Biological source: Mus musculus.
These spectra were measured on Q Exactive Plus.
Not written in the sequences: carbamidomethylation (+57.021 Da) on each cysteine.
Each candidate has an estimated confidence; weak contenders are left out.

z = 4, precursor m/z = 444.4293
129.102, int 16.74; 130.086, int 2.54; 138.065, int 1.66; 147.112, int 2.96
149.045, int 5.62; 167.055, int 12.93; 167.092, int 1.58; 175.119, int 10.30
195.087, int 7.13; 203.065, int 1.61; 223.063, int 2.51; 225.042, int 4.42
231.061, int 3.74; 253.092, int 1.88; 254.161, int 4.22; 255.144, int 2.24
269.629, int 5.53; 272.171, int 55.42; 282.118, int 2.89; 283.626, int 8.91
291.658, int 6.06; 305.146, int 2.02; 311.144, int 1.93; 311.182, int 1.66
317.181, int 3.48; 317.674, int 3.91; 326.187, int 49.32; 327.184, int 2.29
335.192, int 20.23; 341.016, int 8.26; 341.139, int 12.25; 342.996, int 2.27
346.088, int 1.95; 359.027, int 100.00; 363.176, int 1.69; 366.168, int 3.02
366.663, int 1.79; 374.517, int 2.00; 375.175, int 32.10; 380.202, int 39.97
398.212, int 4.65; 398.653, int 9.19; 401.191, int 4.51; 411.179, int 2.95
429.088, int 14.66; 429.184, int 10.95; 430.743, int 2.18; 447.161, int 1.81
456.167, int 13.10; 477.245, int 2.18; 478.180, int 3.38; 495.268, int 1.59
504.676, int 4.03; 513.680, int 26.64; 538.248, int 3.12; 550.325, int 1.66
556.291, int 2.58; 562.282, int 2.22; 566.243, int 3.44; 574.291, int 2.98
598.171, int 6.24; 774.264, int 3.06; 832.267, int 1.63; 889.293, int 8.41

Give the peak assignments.
* 167.092 = a2
* 175.119 = y1
* 195.087 = b2
* 203.065 = int(DD-CO)
* 231.061 = int(DD)
* 253.092 = int(HD)
* 254.161 = y2-H2O
* 255.144 = y2-NH3
* 272.171 = y2
* 282.118 = b3
* 283.626 = b5^2+
* 311.182 = int(PRG)
* 326.187 = y6-H3PO4^2+
* 341.139 = b6^2+
* 346.088 = int(DDD)
* 366.168 = y6-H2O^2+
* 366.663 = y6-NH3^2+
* 375.175 = y6^2+
* 398.212 = y4-H3PO4
* 398.653 = b7^2+
* 401.191 = a4
* 411.179 = b4-H2O
* 429.184 = b4
* 447.161 = b8-H2O^2+
* 456.167 = b8^2+
* 478.180 = y4-H2O
* 504.676 = b9-H2O^2+
* 513.680 = b9^2+
* 538.248 = a5
* 566.243 = b5

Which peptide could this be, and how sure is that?
#1 HGSFHDDDDPRGS(ph)PR - confident, 99%

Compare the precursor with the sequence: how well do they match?
theoretical_mz=444.4287; error=+1.4 ppm.